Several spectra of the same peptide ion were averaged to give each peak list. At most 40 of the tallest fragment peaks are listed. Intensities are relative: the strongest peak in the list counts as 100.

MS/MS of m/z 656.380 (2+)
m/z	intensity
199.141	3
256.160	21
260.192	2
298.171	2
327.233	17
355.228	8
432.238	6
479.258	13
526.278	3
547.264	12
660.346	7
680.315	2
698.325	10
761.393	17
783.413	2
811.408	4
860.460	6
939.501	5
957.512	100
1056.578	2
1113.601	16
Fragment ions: y(2) = 260.192 | y(4) = 432.238 | y(5) = 547.264 | y(6) = 660.346 | y(7) = 761.393 | y(8) = 860.460 | y(9) = 957.512 | y(9) 2+ = 479.258 | y(10) = 1056.578 | y(11) = 1113.601 | b(2) = 199.141 | b(3) = 256.160 | b(4) = 355.228 | y(9)-H2O = 939.501 | a(4) = 327.233 | PVT internal = 298.171 | PVTLN[Deamidated] internal = 526.278
Candidate sequences:
* VVGVPVTLN[Deamidated]GDLK	99%
Modified residues: deamidation on N9; Chemical formula: C59H102N14O19; Calculated monoisotopic mass: 1310.7446 Da; Share of listed intensity explained: 93%; Backbone bonds with an ion: 9 of 12; Order taken from the database: G10-D11, L12-K13

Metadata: Species of origin: Zea mays. Fragmentation: CID.